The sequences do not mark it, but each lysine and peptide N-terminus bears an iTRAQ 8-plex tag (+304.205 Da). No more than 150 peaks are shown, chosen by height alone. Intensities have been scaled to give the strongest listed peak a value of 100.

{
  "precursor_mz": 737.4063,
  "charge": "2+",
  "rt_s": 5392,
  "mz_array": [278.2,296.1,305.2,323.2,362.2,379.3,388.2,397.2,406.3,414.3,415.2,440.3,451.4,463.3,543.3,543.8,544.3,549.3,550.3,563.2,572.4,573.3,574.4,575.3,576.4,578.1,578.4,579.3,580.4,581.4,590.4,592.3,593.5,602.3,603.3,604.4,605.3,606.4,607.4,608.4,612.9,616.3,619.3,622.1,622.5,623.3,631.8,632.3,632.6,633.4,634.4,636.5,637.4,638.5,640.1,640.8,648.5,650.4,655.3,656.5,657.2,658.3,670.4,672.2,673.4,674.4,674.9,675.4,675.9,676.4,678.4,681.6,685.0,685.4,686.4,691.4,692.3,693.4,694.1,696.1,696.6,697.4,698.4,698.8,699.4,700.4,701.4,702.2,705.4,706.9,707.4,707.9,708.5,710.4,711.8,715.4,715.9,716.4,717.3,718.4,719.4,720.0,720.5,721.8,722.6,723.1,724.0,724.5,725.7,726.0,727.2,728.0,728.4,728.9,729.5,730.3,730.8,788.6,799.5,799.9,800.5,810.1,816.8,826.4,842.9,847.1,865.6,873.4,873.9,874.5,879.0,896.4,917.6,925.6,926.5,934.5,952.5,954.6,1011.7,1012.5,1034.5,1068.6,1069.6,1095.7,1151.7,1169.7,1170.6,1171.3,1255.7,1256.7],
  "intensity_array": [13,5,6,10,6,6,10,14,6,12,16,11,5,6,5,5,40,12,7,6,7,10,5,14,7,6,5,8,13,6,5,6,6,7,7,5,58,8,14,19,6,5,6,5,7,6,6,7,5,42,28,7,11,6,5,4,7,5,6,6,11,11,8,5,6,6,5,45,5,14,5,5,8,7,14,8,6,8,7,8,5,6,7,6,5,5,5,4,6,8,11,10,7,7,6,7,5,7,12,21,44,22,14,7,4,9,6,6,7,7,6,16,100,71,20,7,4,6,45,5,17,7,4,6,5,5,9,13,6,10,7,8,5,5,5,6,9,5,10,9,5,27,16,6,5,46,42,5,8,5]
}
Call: TGPN[Deamidated]LHGLFGR - 0.98
Modified residues: deamidation on N4
Chemical formula: C59[13C]7H104N19[15N]O18
Calculated mass: 1472.8043 Da
Stretches of unproven order: P3-N4, G7-L8, F9-R11
Assigned peaks:
379.3 y3
406.3 b1
463.3 b2
549.3 y5
675.4 b4
686.4 y6
728.4 p-H2O++
788.6 b5
799.5 y7
925.6 b6
1011.7 y9
1068.6 y10
1069.6 y10 isotope
1095.7 b8

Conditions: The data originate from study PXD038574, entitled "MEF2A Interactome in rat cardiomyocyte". Organism(s): Rattus norvegicus. Recorded for this sample: strain: Sprague Dawley; material: primary neonatal cardiomyocytes; treatment: anti-Flag immunoprecipitation; medium: DMEM/F12 with 10% fetal bovine serum; mixed conditions: 3 Flag-MEF2A transfected and 3 non-transfected control IPs. Proteins were proteolysed with trypsin. Fragment spectra were generated by CID and measured on Orbitrap Fusion. Fragments were measured at unit resolution, so match them within 0.5 m/z.